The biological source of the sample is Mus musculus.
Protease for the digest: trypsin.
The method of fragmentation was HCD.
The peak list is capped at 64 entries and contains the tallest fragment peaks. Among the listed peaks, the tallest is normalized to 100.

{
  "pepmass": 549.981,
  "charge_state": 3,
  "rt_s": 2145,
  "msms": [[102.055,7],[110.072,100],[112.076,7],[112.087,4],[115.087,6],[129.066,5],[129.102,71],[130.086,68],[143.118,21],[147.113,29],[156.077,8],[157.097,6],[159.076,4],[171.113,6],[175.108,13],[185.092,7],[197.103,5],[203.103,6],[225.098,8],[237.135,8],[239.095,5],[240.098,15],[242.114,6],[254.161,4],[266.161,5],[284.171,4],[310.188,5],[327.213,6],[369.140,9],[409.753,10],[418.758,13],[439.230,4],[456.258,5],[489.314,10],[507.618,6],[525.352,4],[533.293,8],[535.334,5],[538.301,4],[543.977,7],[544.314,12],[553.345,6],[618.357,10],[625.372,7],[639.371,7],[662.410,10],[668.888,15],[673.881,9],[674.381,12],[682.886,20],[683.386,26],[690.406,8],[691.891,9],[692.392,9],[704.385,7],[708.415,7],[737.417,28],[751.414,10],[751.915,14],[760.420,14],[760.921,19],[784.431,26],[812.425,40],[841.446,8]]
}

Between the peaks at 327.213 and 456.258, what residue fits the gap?
The gap comes to 129.045. The residue that fits is glutamate (E), residue mass 129.043.

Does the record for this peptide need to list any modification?
No modification to report.

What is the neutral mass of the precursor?
The m/z less the proton mass (1.00728), all multiplied by 3, is 1646.921 Da.

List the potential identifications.
1. GLREVQEPRLVSHK: 99%

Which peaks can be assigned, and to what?
immonium E at 102.06 | immonium H at 110.07 | immonium R-NH3 at 112.09 | y1-H2O at 129.10 | y1-NH3 at 130.09 | a2 at 143.12 | y1 at 147.11 | b2 at 171.11 | int. SH-CO at 197.10 | int. SH at 225.10 | int. PR at 254.16 | y2-H2O at 266.16 | y2 at 284.17 | b3-NH3 at 310.19 | b3 at 327.21 | y7-H2O++ at 409.75 | y7++ at 418.76 | b4-NH3 at 439.23 | b4 at 456.26 | b9++ at 533.29 | b5-NH3 at 538.30 | parent-H2O+++ at 543.98 | parent-H2O+++ isotope at 544.31 | int. PRLVS at 553.35 | b11++ at 639.37 | b12-H2O++ at 673.88 | b12-H2O++ isotope at 674.38 | b12++ at 682.89 | b6 at 683.39 | int. PRLVSH at 690.41 | b13++ at 751.41 | b13++ isotope at 751.92 | a7 at 784.43 | b7 at 812.43

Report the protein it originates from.
Guanylin (Guca2a, P33680), residues 41 to 54.